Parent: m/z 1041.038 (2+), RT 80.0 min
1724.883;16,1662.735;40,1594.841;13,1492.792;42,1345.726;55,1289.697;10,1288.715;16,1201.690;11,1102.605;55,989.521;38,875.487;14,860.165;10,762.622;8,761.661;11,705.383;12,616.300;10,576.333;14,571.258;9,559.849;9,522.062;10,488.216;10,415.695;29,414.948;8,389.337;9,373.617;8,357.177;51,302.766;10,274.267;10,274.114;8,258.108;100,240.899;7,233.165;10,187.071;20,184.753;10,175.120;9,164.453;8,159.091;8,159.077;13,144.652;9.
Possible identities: {"DAAVMTFGSVLNGLETNTLK": "99%"}
Molecular formula: C90H149N23O31S | Monoisotopic mass: 2080.0511 Da | Cleavages seen: 13 of 19 | Source protein: Importin subunit beta (Fs(2)Ket, O18388) | Organism: Drosophila melanogaster | Precursor neutral mass: 2080.061 Da | Residues whose order the peaks leave open: D1-A2, G13-L14, T16-K20
Peak assignments: a2 (159.08) | b2 (187.07) | b3 (258.11) | b4 (357.18) | b5 (488.22) | b6-H2O (571.26) | y5 (576.33) | y6 (705.38) | y8 (875.49) | y9 (989.52) | y10 (1102.61) | y11 (1201.69) | y12 (1288.72) | y13 (1345.73) | y14 (1492.79) | y16 (1724.88)

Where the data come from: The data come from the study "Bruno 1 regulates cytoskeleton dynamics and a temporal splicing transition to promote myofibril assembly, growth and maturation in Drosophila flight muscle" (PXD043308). The sample was prepared from Drosophila melanogaster. Sample details: material: flight muscle. Proteins were subjected to digestion with trypsin. Setup: Q Exactive HF, HCD.